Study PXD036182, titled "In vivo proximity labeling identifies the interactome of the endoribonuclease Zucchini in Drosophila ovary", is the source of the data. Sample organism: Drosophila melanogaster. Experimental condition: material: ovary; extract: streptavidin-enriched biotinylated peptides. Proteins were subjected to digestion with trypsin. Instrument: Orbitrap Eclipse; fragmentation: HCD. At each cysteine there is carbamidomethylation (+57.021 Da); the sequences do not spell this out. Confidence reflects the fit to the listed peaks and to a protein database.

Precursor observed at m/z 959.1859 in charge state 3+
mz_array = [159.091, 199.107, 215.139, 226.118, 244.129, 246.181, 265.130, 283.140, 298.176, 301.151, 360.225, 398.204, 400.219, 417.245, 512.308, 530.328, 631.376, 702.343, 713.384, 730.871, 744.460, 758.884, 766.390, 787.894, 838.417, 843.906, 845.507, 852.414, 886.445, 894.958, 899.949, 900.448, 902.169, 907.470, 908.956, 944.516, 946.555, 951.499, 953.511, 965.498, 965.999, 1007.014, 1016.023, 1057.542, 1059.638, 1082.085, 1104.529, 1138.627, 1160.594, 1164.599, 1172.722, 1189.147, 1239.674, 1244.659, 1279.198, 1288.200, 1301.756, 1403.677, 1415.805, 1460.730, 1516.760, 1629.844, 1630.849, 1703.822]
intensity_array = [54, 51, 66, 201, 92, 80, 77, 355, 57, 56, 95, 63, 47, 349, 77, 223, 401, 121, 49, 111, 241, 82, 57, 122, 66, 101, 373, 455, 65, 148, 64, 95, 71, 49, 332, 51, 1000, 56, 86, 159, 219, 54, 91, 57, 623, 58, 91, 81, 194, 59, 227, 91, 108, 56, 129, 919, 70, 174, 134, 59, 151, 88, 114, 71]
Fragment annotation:
246.181: y2
360.225: y3
417.245: y4
530.328: y5
631.376: y6
744.460: y7
845.507: y8
946.555: y9
1059.638: y10
1172.722: y11
1301.756: y12
1415.805: y13
1082.085: y19++
1138.627: y20++
1189.147: y21++
1239.674: y22++
1288.200: y23++
301.151: b3
398.204: b4
713.384: b7
1244.659: b11
1460.730: b13
730.871: b13++
787.894: b14++
1703.822: b15
852.414: b15++
908.956: b16++
965.498: b17++
1016.023: b18++
400.219: y4-NH3
1279.198: y23-H2O++
283.140: b3-H2O
843.906: b15-NH3++
899.949: b16-H2O++
900.448: b16-NH3++
1007.014: b18-H2O++
1057.542: b19-H2O++
1164.599: b21-H2O++
953.511: parent-NH3+++
199.107: int(PT)
215.139: int(TI)
244.129: int(DK)
512.308: int(PTTIV)
965.999: b17++ isotope
Best candidate: GDKPTTIVREFTDNELITTLTIGNVK
Estimated confidence: 99%
Modifications: none
Molecular formula: C126H211N33O43
Mass error: +0.7 ppm
Matched intensity: 81%
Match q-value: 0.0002
Protein's organism: Drosophila melanogaster